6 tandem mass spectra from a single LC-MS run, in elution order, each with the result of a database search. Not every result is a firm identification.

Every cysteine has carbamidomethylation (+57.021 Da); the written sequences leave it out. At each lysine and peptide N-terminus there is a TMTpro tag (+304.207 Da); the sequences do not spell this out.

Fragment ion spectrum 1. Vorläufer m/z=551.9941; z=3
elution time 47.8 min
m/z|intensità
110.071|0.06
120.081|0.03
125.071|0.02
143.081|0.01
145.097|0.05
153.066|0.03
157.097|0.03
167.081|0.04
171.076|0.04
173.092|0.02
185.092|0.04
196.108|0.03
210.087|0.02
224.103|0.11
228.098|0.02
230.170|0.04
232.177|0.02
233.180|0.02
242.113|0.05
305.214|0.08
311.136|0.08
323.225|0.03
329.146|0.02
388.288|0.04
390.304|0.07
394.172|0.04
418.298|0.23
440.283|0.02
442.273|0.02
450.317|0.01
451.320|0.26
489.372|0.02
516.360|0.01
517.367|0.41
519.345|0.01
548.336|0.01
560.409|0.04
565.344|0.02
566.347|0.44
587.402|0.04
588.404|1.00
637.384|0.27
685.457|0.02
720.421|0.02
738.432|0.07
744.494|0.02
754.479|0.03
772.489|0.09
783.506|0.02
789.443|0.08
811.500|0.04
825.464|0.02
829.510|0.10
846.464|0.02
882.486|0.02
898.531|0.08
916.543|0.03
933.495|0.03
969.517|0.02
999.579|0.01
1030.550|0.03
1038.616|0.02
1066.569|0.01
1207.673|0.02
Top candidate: IVAPSGSTADK (prob. 99%)
Elemental formula: C60[13C]14H126N14[15N]4O23; Precursor mass error: +0.6 ppm; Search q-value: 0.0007; Protein match: Bifunctional purine biosynthesis protein ATIC (Atic, O35567); Protein positions: 559-569; Stretches of unproven order: none
Fragment assignments:
- 145.097: TA-CO internal
- 157.097: PS-CO internal
- 167.081: PS-H2O internal
- 173.092: TA internal
- 185.092: PS internal
- 224.103: PSG-H2O internal
- 242.113: PSG internal
- 305.214: cleaved tag
- 329.146: PSGS internal
- 390.304: a1
- 418.298: b1
- 451.320: y1
- 489.372: a2
- 517.367: b2
- 548.336: y2-H2O
- 560.409: a3
- 566.347: y2
- 588.404: b3
- 637.384: y3
- 685.457: b4
- 720.421: y4-H2O
- 738.432: y4
- 744.494: a5
- 754.479: b5-H2O
- 772.489: b5
- 811.500: b6-H2O
- 825.464: y5
- 829.510: b6
- 882.486: y6
- 898.531: b7-H2O
- 916.543: b7
- 969.517: y7
- 999.579: b8-H2O
- 1066.569: y8

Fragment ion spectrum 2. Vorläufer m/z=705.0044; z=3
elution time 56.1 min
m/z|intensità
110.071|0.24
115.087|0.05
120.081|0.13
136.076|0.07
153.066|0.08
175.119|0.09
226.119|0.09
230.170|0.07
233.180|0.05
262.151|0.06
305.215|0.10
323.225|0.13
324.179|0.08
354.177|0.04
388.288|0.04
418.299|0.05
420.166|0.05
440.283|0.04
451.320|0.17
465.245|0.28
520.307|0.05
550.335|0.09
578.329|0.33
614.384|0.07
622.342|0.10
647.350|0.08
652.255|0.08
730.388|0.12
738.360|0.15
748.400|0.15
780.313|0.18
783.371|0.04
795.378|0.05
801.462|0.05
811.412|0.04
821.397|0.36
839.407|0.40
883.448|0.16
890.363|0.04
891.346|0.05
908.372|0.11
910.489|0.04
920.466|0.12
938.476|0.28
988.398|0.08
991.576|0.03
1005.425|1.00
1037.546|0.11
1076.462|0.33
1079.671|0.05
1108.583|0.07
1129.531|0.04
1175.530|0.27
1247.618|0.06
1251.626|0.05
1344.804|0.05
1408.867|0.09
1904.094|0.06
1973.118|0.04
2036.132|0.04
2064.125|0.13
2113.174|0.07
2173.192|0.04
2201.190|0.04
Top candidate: CICTVVAPQQT(-h2o)M(ox)CSR (prob. 85%)
Elemental formula: C79[13C]7H146N24[15N]2O27S4; Precursor mass error: +0.2 ppm; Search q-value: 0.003; Protein match: Noelin (Olfm1, Q62609); Protein positions: 73-87; Stretches of unproven order: T11-C13
Fragment assignments:
- 175.119: y1
- 226.119: PQ internal
- 262.151: y2
- 305.215: cleaved tag
- 354.177: PQQ internal
- 465.245: b1
- 550.335: a2
- 578.329: b2
- 652.255: y5
- 738.360: b3
- 780.313: y6
- 811.412: a4
- 821.397: b4-H2O
- 839.407: b4
- 890.363: y7-H2O
- 891.346: y7-NH3
- 908.372: y7
- 920.466: b5-H2O
- 938.476: b5
- 988.398: y8-NH3
- 1005.425: y8
- 1037.546: b6
- 1076.462: y9
- 1108.583: b7
- 1175.530: y10

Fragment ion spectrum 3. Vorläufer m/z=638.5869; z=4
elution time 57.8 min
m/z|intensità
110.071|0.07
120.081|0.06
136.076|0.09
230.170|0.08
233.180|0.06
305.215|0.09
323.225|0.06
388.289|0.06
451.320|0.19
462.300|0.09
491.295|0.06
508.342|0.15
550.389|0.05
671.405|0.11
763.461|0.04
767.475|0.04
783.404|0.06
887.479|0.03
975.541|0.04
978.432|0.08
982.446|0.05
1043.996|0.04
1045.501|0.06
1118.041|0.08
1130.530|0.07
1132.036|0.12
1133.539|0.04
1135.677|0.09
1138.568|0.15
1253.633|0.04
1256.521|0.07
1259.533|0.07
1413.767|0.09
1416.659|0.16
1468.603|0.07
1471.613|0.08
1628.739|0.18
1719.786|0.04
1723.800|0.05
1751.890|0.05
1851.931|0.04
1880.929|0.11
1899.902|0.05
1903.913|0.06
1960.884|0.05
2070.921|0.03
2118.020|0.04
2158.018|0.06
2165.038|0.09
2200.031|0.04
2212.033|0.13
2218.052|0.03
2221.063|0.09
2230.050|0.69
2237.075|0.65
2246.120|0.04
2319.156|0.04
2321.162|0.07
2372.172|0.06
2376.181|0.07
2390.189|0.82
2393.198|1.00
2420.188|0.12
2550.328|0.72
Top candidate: unassigned

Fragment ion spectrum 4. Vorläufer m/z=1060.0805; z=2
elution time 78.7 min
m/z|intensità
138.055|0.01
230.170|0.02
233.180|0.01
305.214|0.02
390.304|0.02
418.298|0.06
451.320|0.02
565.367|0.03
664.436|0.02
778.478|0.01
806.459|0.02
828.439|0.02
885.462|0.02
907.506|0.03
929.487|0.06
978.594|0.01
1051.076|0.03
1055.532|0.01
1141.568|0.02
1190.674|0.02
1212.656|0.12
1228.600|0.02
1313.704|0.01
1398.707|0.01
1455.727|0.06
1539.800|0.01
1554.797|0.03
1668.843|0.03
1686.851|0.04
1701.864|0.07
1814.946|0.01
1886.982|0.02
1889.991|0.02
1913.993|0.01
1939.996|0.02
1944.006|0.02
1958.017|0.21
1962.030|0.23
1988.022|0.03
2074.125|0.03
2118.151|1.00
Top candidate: IFVGGLSPDTPEEK and a sodium ion in place of a proton (+21.982 Da), position not fixed by the fragments (prob. 90%)
Fragment assignments:
- 305.214: cleaved tag
- 390.304: a1
- 418.298: b1
- 451.320: y1
- 565.367: b2
- 664.436: b3
- 778.478: b5
- 828.439: y4
- 929.487: y5
- 978.594: b7
- 1051.076: precursor-H2O(2+)
- 1141.568: y7
- 1190.674: b9
- 1228.600: y8
- 1398.707: y10
- 1455.727: y11
- 1539.800: b12
- 1554.797: y12
- 1668.843: b13
- 1701.864: y13

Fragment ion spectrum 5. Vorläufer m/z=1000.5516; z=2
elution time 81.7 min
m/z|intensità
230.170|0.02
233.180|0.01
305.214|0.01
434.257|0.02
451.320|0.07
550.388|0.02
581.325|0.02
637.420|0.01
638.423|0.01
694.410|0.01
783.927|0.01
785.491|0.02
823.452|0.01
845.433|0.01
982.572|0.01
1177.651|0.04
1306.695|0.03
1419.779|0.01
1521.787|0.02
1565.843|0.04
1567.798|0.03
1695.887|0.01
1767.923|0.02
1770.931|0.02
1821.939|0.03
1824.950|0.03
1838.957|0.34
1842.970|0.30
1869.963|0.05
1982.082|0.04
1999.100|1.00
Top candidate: EFIEGVSQFSVK with a sodium ion in place of a proton (+21.982 Da) (unlocalised) (prob. 40%)
Fragment assignments:
- 305.214: cleaved tag
- 434.257: b1
- 451.320: y1
- 550.388: y2
- 581.325: b2
- 637.420: y3
- 694.410: b3
- 783.927: y11(2+)
- 845.433: b4
- 1306.695: y9
- 1419.779: y10

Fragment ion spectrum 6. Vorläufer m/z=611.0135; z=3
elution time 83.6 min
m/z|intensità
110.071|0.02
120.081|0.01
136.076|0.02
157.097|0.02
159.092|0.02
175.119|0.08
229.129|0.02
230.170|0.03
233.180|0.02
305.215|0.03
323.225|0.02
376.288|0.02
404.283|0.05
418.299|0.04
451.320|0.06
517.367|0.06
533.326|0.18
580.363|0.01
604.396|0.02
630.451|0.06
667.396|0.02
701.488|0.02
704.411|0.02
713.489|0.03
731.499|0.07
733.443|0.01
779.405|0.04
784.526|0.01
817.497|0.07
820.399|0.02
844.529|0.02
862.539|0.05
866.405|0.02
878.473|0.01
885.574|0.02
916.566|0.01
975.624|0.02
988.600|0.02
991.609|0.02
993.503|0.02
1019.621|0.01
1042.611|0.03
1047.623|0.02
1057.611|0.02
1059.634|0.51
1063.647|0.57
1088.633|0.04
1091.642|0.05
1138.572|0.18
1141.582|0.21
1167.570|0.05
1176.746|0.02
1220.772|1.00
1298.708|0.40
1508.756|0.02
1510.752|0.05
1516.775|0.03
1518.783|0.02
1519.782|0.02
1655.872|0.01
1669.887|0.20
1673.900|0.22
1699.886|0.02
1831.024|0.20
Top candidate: unidentified

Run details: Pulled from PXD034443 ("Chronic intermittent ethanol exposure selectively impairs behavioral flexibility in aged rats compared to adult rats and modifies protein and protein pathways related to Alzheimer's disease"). This sample is of Rattus norvegicus origin. Sample conditions: material: hippocampus; time: aged (70 weeks old at start); tmt mix: ethanol gavage and water gavage rats; fraction: 7. The digesting enzyme was trypsin. Measured on Q Exactive HF.